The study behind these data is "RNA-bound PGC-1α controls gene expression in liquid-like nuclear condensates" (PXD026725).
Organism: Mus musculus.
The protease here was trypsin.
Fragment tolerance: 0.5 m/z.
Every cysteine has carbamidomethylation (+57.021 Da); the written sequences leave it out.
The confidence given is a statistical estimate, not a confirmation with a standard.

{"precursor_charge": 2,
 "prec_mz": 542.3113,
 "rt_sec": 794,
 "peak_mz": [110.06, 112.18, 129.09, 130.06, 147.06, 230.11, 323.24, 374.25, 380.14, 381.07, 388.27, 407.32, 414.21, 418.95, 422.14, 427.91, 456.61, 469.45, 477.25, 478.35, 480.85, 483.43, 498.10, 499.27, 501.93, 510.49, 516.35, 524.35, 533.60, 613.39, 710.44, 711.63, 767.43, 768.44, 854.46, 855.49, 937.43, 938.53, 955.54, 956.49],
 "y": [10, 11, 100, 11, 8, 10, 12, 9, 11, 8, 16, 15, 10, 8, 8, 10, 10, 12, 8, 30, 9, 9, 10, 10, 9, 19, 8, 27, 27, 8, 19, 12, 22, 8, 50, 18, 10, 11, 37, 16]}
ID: KTSGPPKGPSK
Match probability: 99%
Mods: none
Formula: C47H82N14O15
Theoretical neutral mass: 1082.6084 Da
Precursor mass error: -0.3 ppm
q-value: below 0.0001
Protein match: Cysteine-rich protein 2 (Crip2, Q9DCT8)
Measured neutral mass: 1082.608 Da
Order not shown by the fragments: G8-S10
Peaks accounted for:
129.09,y1-H2O+
147.06,y1+
230.11,b2+
374.25,b4+
388.27,y4+
427.91,y9++
469.45,b10++ or y10-H2O++
478.35,y10++
516.35,y5+
613.39,y6+
710.44,y7+
711.63,y7+ 13C
767.43,y8+
768.44,y8+ 13C
854.46,y9+
855.49,y9+ 13C
937.43,b10+
938.53,y10-NH3+
955.54,y10+
956.49,y10+ 13C